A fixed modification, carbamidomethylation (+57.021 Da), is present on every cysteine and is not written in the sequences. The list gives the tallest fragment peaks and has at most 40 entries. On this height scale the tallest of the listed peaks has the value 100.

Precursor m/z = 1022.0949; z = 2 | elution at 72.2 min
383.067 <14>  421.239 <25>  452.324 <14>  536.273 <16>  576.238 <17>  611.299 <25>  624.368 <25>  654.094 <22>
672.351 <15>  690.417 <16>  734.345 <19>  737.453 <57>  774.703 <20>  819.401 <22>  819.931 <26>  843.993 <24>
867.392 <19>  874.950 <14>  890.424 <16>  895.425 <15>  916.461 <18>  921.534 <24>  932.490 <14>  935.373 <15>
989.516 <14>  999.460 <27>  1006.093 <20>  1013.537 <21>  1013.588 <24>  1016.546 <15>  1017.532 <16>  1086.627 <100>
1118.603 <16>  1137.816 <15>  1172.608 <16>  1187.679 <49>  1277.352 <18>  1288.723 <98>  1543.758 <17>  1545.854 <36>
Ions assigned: 737.453 (b8-H2O), 921.534 (y17-NH3++), 1013.588 (p-NH3++), 1086.627 (y9), 1187.679 (y10), 1288.723 (y11), 1545.854 (y14)
Shortlist: {"ALLSIGTVTTPVVFDQLLR": "60%"}
Neutral mass: 2042.175 Da

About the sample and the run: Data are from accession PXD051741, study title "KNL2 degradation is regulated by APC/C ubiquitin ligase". Source species: Arabidopsis thaliana. The sample: extract: IgG bead affinity purification, in-gel tryptic digest. Proteins were digested with trypsin. Recorded on maXis.